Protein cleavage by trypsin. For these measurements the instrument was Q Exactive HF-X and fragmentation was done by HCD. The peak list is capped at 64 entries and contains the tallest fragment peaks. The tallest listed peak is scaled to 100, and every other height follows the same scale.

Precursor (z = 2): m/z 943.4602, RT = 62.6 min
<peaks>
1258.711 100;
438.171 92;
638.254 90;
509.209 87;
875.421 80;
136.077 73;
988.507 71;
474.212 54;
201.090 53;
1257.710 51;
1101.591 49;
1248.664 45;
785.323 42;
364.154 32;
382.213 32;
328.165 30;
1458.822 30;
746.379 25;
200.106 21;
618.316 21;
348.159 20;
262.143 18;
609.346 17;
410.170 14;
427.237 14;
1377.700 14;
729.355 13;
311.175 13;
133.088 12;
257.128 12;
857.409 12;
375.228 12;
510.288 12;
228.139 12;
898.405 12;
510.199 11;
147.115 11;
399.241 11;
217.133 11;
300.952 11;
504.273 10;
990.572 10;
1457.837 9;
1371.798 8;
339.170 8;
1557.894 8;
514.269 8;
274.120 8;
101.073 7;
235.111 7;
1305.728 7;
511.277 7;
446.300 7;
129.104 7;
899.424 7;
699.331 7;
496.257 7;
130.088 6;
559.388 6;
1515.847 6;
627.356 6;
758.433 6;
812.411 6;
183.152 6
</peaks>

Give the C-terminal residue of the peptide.
Lysine, written K.

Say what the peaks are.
{"101.073": "Q immonium", "129.104": "y1-H2O", "130.088": "y1-NH3", "136.077": "Y immonium", "147.115": "y1", "201.090": "int. AE", "235.111": "int. YA", "262.143": "y2", "348.159": "int. AEF", "364.154": "int. YAE", "375.228": "y3", "438.171": "b3", "504.273": "y4", "509.209": "b4", "618.316": "y5", "638.254": "b5", "729.355": "y6-NH3", "746.379": "y6", "785.323": "b6", "857.409": "y7-H2O", "875.421": "y7", "898.405": "b7", "988.507": "y8", "1101.591": "y9", "1248.664": "y10", "1377.700": "y11"}

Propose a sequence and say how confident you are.
(pyro)-QYYAEFLIEQNELDK
P(correct): 99%
Alternatives: n/a